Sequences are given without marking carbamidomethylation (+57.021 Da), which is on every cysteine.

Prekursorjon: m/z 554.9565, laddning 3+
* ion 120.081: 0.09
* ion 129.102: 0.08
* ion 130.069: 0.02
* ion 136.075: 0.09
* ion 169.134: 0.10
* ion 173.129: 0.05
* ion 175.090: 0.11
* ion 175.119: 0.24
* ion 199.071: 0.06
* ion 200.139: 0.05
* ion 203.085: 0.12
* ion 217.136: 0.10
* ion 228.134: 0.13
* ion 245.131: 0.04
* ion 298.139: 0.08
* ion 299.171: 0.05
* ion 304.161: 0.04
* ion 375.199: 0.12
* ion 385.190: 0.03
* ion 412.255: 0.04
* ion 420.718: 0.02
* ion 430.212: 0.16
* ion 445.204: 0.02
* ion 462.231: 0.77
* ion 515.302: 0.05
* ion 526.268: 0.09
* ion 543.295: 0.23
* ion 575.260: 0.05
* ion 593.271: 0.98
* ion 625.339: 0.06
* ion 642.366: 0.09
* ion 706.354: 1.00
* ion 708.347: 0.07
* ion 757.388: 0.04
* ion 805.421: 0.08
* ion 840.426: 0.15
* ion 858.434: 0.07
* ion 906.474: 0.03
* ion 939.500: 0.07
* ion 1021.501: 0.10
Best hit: MALNIVDTVLMSAER - near certain, 99%
Modified residues: none
Elemental formula: C70H123N19O23S2
Theoretical neutral mass: 1661.8481 Da
Bonds covered: 12 of 14
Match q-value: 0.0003
Protein: Septin-type G domain-containing protein (NEMVEDRAFT_v1g240575, A7RTI7)
Protein positions: 335-349
Stretches of unproven order: M1-A2, L3-N4
Annotation:
| m/z | ion |
|---|---|
| 175.090 | a2 |
| 175.119 | y1 |
| 200.139 | internal LN-CO |
| 203.085 | b2 |
| 217.136 | internal LM-CO |
| 228.134 | internal LN |
| 245.131 | internal LM |
| 299.171 | internal ALN |
| 304.161 | y2 |
| 375.199 | y3 |
| 412.255 | internal ALNI |
| 430.212 | b4 |
| 445.204 | y4-NH3 |
| 462.231 | y4 |
| 515.302 | a5 |
| 526.268 | b5-NH3 |
| 543.295 | b5 |
| 575.260 | y5-H2O |
| 593.271 | y5 |
| 625.339 | b6-NH3 |
| 642.366 | b6 |
| 706.354 | y6 |
| 757.388 | b7 |
| 805.421 | y7 |
| 840.426 | b8-H2O |
| 858.434 | b8 |
| 906.474 | y8 |
| 939.500 | b9-H2O |
| 1021.501 | y9 |

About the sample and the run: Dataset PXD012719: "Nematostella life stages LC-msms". Sample origin: Nematostella vectensis. Protein digestion was performed with trypsin. Acquisition instrument: Q Exactive. Peaks come from MaxQuant's processed lists, in which most multiply charged fragments are given as 1+.